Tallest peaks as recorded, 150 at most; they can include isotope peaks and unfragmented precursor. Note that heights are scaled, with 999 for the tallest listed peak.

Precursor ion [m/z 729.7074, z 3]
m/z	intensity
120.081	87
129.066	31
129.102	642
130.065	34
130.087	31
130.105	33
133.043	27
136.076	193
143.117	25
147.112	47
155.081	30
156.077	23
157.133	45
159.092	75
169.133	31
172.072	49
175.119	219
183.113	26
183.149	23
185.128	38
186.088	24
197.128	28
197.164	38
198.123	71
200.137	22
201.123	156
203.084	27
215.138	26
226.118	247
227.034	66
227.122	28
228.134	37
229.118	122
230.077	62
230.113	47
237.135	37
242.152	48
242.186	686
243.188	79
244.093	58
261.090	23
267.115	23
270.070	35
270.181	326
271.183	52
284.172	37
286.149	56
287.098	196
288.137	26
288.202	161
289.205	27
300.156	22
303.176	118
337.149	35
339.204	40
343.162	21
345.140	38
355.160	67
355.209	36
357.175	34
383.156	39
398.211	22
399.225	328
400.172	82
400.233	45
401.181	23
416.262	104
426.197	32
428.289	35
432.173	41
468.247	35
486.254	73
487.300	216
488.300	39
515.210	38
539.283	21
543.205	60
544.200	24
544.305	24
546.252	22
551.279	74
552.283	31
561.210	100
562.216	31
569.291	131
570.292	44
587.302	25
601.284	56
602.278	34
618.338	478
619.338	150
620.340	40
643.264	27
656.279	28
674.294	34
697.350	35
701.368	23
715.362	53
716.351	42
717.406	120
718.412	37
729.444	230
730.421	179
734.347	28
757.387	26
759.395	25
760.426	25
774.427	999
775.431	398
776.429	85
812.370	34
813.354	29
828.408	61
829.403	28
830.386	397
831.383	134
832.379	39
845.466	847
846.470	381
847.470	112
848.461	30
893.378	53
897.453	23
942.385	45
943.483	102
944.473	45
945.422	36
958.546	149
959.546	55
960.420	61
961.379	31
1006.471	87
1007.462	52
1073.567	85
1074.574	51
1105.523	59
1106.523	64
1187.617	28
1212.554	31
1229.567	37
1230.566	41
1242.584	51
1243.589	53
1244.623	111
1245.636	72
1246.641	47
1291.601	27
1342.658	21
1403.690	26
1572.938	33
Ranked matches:
1. (cam)-VIESTQDLGNDLAGVMALQR | likely, 70%
Observed mass: 2186.100 Da
Matched peaks: internal-AG at 129.07, a1 at 129.10, a1 M+1 at 130.11, internal-LA-CO at 157.13, internal-GN at 172.07, y1 at 175.12, internal-LA at 185.13, internal-DL-CO at 201.12, internal-MA at 203.08, internal-AGV at 228.13, internal-DL at 229.12, internal-ND at 230.08, internal-TQ at 230.11, internal-LQ at 242.15, a2 at 242.19, a2 M+1 at 243.19, internal-QD at 244.09, b2 at 270.18, b2 M+1 at 271.18, y2-NH3 at 286.15, internal-GND at 287.10, internal-GVM at 288.14, internal-DLA at 300.16, y2 at 303.18, internal-NDL at 343.16, internal-TQD at 345.14, internal-QDL at 357.18, b3 at 399.23, y3 at 416.26, internal-STQD at 432.17, b4-H2O at 468.25, b4 at 486.25, y4 at 487.30, y4 M+1 at 488.30, b5-H2O at 569.29, b5-H2O M+1 at 570.29, b5 at 587.30, y5 at 618.34, y5 M+1 at 619.34, y5 M+2 at 620.34, b6-H2O at 697.35, b6 at 715.36, y6 at 717.41, y6 M+1 at 718.41, y7 at 774.43, y7 M+1 at 775.43, y7 M+2 at 776.43, b7-H2O at 812.37, b7-NH3 at 813.35, b7 at 830.39, b7 M+1 at 831.38, b7 M+2 at 832.38, y8 at 845.47, y8 M+1 at 846.47, y8 M+2 at 847.47, b8 at 943.48, y9 at 958.55, y9 M+1 at 959.55, y10 at 1073.57, y10 M+1 at 1074.57, y11 at 1187.62, b11 at 1229.57, b11 M+1 at 1230.57, y12 at 1244.62, y12 M+1 at 1245.64, y12 M+2 at 1246.64, b12 at 1342.66

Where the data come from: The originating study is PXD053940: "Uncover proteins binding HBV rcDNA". Derived from Homo sapiens. Biotinylated HBV rcDNA on streptavidin magnetic beads incubated 5 min with HepG2-NTCP-K7 extract; washed, proteins eluted in 8 M urea, digested; LC-MS/MS on Orbitrap Exploris 480. Conditions of this sample: strain: HepG2-NTCP-K7; material: cell extract; time: 5 min; extract: streptavidin bead pull-down, urea elution. The peptides result from digestion with trypsin. Which instrument and fragmentation? Orbitrap Exploris 480 and HCD.